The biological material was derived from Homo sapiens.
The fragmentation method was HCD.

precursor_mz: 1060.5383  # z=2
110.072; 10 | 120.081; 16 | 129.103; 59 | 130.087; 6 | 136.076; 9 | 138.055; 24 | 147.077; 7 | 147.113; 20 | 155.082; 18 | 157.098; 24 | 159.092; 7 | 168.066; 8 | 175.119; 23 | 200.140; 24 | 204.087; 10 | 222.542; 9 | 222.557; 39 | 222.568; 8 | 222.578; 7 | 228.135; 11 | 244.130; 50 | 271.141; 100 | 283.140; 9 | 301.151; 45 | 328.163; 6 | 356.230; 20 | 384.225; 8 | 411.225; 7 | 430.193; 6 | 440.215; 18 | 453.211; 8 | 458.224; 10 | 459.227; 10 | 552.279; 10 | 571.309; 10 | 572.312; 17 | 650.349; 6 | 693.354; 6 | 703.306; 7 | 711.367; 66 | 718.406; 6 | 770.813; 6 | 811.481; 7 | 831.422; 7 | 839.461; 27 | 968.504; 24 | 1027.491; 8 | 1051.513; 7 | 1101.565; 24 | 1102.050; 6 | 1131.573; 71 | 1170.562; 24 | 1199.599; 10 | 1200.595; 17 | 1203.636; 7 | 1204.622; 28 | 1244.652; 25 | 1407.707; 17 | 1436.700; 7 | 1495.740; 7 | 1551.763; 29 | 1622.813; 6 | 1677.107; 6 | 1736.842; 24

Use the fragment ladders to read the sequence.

The precursor at m/z 1060.5383, charge 2+, has a neutral mass of 2119.062 Da.

y-ion series, C-terminus onward, starting at 19.018 (water plus a proton):
y1 147.077: +128.059 = Q
y2 244.130: +97.053 = P
y3 301.151: +57.021 = G
y4 430.193: +129.042 = E
y 711.367: +281.174 = unidentified residues
y 839.461: +128.094 = K
y 968.504: +129.043 = E
y 1131.573: +163.069 = Y
y 1244.652: +113.079 = L/I
y 1407.707: +163.055 = Y
y 1551.763: +144.056 = a gap consistent with G + S
y 1622.813: +71.050 = A
y 1736.842: +114.029 = a gap consistent with N, or G + G
Delta (MH+ - last y): 383.23 = unidentified residues

Take a proton (1.007) as the start and read the b series from the N-terminus:
b 157.098: +156.091 = a gap consistent with R, or G + V
b 271.141: +114.043 = N
b 384.225: +113.084 = L/I

That gives <gap 156.091>NL<gap 114.029>A<gap 144.056>YLYEK<gap 281.174>EGPQ; these steps do not settle the rest. Any L could be I.

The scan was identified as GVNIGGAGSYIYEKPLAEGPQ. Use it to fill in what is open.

The gap of 156.091 is GV, calculated 156.090.
The gap of 114.029 is GG, calculated 114.043.
The gap of 144.056 is GS, calculated 144.053.
The gap of 281.174 is PLA, calculated 281.174.
Total: 2119.059 Da calculated, 2119.062 Da from the precursor.

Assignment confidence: secure, 99%
Interpreted peaks: 129.103 = a(2) | 136.076 = imm. Y | 147.077 = y(1) | 155.082 = int GP | 157.098 = b(2) | 200.140 = int NI-CO | 228.135 = int NI | 244.130 = y(2) | 271.141 = b(3) | 283.140 = y(3)-H2O | 301.151 = y(3) | 356.230 = a(4) | 384.225 = b(4) | 411.225 = int PLAE | 430.193 = y(4) | 440.215 = int YIY | 552.279 = b(7)-NH3 | 693.354 = y(7)-H2O | 711.367 = y(7) | 831.422 = y(16)-H2O++ | 839.461 = y(8) | 968.504 = y(9) | 1131.573 = y(10) | 1244.652 = y(11) | 1407.707 = y(12) | 1551.763 = y(14) | 1622.813 = y(15) | 1736.842 = y(17)